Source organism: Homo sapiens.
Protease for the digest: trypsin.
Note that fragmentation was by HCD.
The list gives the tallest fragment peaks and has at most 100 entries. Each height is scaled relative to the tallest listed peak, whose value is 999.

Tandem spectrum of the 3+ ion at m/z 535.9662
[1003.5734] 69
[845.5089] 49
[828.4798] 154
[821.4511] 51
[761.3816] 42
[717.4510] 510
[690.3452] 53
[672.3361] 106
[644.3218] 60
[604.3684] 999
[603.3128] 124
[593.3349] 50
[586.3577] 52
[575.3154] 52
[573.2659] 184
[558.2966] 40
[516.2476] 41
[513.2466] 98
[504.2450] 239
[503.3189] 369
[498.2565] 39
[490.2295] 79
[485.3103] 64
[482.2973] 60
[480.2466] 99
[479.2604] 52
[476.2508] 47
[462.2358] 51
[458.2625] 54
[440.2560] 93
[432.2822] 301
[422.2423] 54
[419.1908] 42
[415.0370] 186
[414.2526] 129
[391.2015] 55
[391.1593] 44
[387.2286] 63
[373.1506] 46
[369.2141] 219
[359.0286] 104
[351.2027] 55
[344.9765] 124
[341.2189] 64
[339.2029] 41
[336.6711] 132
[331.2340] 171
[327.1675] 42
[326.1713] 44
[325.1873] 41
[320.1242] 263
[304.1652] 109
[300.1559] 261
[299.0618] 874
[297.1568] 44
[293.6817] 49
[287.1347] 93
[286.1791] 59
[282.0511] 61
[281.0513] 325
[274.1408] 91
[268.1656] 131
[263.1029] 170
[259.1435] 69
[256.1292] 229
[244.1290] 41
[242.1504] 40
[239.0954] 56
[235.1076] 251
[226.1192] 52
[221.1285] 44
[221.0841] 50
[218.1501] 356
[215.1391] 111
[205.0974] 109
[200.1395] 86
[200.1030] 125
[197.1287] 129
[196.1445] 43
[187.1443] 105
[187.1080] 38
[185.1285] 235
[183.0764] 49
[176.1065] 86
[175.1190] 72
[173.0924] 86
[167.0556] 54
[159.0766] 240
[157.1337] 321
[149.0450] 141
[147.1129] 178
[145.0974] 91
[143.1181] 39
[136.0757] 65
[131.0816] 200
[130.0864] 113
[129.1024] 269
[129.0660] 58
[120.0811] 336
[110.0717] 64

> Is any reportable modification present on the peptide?
No modification to report.

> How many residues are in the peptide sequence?
16 residues in total.

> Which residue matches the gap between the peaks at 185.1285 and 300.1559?
The peaks are 115.0274 apart, matching aspartate (D) with residue mass 115.0269.

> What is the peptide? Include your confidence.
LADFGVSAQITATIAK
Conf.: 99%
Could also be: nothing close

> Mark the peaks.
* 147.1129 = y1
* 218.1501 = y2
* 331.2340 = y3
* 432.2822 = y4
* 503.3189 = y5
* 604.3684 = y6
* 717.4510 = y7
* 845.5089 = y8
* 1003.5734 = y10
* 185.1285 = b2
* 300.1559 = b3
* 504.2450 = b5
* 603.3128 = b6
* 690.3452 = b7
* 761.3816 = b8
* 129.1024 = y1-H2O
* 130.0864 = y1-NH3
* 200.1395 = y2-H2O
* 485.3103 = y5-H2O
* 586.3577 = y6-H2O
* 293.6817 = y6-H2O++
* 828.4798 = y8-NH3
* 414.2526 = y8-H2O++
* 672.3361 = b7-H2O
* 157.1337 = a2
* 476.2508 = a5
* 575.3154 = a6
* 131.0816 = internal SA-CO
* 145.0974 = internal TA-CO
* 159.0766 = internal SA
* 173.0924 = internal TA
* 187.1080 = internal VS
* 187.1443 = internal IT-CO
* 197.1287 = internal IT-H2O
* 200.1030 = internal AQ
* 205.0974 = internal FG
* 215.1391 = internal IT
* 226.1192 = internal GVS-H2O
* 235.1076 = internal DF-CO
* 242.1504 = internal QI
* 244.1290 = internal GVS
* 256.1292 = internal TAT-H2O
* 263.1029 = internal DF
* 274.1408 = internal TAT
* 287.1347 = internal SAQ
* 304.1652 = internal FGV
* 320.1242 = internal DFG
* 391.1593 = internal ADFG
* 419.1908 = internal DFGV
* 120.0811 = imm. F

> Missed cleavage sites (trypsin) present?
Zero.

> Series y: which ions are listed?
y1, y2, y3, y4, y5, y6, y7, y8 and y10.

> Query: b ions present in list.
b2, b3, b5, b6, b7 and b8.

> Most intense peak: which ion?
The annotation at m/z 604.3684 is y6, which stands for the last 6 residues (TATIAK), charge 1+.